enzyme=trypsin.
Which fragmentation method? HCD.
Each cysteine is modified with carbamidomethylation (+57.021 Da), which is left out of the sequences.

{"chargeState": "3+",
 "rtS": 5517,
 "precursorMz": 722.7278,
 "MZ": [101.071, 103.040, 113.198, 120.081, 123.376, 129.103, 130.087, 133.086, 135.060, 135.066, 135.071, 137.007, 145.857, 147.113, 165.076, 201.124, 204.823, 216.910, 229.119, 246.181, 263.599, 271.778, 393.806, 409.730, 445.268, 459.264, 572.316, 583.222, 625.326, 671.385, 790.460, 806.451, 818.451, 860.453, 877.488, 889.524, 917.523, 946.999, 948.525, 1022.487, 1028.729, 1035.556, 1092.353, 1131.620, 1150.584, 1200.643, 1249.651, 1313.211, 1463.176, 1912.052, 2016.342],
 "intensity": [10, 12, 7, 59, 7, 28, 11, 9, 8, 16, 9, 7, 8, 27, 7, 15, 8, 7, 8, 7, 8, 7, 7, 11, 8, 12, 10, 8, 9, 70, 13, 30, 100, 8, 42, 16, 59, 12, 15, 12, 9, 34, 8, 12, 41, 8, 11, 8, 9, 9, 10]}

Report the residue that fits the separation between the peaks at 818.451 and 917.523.
The two peaks differ by 99.072; this matches valine (V), residue mass 99.068.

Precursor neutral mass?
Multiplying (m/z − 1.00728) by 3 gives a neutral mass of 2165.162 Da.

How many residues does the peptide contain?
Its length is 20 residues.

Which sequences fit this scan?
SSARAVVFVVDSAAFQREVK
Match probability: 0.99
Alternative assignments: none

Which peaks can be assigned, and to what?
| m/z | ion |
|---|---|
| 101.071 | imm Q |
| 120.081 | imm F |
| 129.103 | y1-H2O |
| 130.087 | y1-NH3 |
| 147.113 | y1 |
| 201.124 | internal EV-CO |
| 229.119 | internal EV |
| 246.181 | y2 |
| 409.730 | b8++ |
| 459.264 | b9++ |
| 572.316 | b6 |
| 625.326 | y11++ |
| 671.385 | b7 |
| 790.460 | a8 |
| 806.451 | y6 |
| 818.451 | b8 |
| 860.453 | y7-NH3 |
| 877.488 | y7 |
| 889.524 | a9 |
| 917.523 | b9 |
| 948.525 | y8 |
| 1035.556 | y9 |
| 1131.620 | b11 |
| 1150.584 | y10 |
| 1200.643 | b12-H2O |
| 1249.651 | y11 |

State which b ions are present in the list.
b6, b7, b8, b9 and b11.

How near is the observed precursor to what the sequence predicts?
Theoretical m/z = 722.7270, thus error = +1.0 ppm.

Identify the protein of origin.
Signal recognition particle receptor subunit beta (Srprb, P47758), residues 132 to 151.

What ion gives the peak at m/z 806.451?
What appears at m/z 806.451 is y6, namely the last 6 residues (FQREVK), charge 1+.